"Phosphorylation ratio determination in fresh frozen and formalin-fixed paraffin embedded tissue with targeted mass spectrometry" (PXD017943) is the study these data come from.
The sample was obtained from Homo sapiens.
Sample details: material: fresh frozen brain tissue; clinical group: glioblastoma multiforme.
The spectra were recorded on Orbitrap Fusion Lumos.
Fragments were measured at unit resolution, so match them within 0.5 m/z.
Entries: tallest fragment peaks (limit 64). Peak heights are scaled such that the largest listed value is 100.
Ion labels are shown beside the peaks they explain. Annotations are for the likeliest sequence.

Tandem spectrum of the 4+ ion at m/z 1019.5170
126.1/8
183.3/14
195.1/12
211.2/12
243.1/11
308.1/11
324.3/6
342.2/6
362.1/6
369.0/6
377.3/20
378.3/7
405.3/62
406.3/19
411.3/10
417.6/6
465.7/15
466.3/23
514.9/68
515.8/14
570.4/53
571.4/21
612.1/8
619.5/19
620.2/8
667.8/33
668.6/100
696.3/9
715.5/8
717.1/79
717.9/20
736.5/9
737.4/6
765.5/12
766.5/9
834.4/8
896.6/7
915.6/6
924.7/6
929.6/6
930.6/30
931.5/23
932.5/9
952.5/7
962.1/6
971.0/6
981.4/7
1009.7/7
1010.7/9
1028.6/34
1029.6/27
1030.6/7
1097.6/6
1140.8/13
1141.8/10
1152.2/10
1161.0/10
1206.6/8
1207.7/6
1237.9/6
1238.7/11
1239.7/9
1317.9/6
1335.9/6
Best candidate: not identified